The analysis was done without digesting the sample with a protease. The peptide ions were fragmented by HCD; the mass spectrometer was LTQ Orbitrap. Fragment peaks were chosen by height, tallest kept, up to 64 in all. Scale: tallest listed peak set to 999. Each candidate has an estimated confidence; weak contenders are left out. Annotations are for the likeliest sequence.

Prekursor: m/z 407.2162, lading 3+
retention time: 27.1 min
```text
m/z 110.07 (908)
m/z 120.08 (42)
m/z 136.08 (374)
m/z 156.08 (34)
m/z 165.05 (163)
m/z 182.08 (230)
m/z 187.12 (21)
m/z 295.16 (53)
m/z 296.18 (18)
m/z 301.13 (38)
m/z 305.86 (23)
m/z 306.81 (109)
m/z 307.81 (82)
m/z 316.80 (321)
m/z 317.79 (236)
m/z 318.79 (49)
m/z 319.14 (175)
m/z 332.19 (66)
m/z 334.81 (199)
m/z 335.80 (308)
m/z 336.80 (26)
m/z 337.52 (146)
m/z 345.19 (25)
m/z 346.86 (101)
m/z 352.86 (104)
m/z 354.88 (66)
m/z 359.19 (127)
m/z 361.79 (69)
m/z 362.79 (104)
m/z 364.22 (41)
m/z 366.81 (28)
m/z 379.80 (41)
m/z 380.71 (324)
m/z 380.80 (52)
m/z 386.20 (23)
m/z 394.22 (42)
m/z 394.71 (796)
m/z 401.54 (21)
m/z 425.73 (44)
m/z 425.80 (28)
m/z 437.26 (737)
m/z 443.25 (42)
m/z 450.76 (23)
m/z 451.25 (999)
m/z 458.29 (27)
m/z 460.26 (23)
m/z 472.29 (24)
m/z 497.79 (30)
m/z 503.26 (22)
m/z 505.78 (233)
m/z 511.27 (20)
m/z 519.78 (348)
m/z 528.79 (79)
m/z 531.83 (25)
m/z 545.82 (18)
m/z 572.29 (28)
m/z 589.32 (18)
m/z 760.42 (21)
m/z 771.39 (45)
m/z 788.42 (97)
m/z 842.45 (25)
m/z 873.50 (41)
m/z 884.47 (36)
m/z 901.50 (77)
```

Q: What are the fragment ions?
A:
451.25 b7++
110.07 imm. H
394.71 b6++
136.08 imm. Y
519.78 b8++
182.08 y1
319.14 y2
359.19 b5++
788.42 b6
901.50 b7
295.16 b4++
771.39 b6-NH3
443.25 b3-NH3
120.08 imm. F
873.50 a7
301.13 y2-H2O
884.47 b7-NH3
572.29 b4-NH3
386.20 b6-NH3++
503.26 y4
401.54 parent-NH3+++
760.42 a6
511.27 b8-NH3++
589.32 b4
296.18 b2-NH3

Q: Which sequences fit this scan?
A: RRFEQAIHY
Confidence: firm, 99%

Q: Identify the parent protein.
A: Serine/threonine-protein phosphatase 2A regulatory subunit B'' subunit alpha (PPP2R3A, Q06190), residues 22 to 30.

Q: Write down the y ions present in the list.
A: y1, y2 and y4.